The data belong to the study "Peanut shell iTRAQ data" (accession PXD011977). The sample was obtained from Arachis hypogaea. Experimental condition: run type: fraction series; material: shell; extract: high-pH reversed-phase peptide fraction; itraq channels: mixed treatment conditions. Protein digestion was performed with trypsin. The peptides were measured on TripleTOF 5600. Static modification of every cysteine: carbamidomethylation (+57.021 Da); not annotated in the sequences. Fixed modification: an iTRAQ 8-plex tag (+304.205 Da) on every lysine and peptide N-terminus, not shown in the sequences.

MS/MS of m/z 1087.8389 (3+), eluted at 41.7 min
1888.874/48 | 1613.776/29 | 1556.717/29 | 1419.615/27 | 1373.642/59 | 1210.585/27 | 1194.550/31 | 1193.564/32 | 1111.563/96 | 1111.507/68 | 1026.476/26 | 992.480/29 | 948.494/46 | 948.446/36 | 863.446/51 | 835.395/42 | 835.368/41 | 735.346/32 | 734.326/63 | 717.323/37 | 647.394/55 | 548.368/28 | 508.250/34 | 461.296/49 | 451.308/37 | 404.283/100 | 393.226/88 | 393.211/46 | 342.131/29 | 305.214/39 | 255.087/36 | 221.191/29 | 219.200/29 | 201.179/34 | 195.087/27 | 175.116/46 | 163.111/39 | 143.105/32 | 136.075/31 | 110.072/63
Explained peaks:
y1 +R: 175.116
y3 +FA: 393.226
y4 +D: 508.250
y7 +TPE: 835.395
y8 +L: 948.494
y9 +Y: 1111.563
b1 +V: 404.283
b2 +G: 461.296
b3 +W: 647.394
b5 +SE: 863.446
b6 +E: 992.480
b8 +SN: 1193.564
b11 +PEH: 1556.717
b12 +G: 1613.776
b14 +FQ: 1888.874
b15++ +Y: 1026.476
y6-NH3: 717.323
internal HG: 195.087
internal PED: 342.131
imm(H): 110.072
imm(Y): 136.075
cleaved tag: 305.214
Candidate: VGWSEESNPEHGFQYVYLTPEDFAR
Est. probability: 0.99
Runners-up: none
Chemical formula: C142[13C]7H209N36[15N]O46
Theoretical neutral mass: 3260.5358 Da
Error: -12.5 ppm
Share of listed intensity explained: 60%
Cleavages seen: 16 of 24
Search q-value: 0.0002
Neutral mass: 3260.495 Da
Order taken from the database: S4-E5, S7-N8, P9-H11, F13-Q14, T19-E21, F23-A24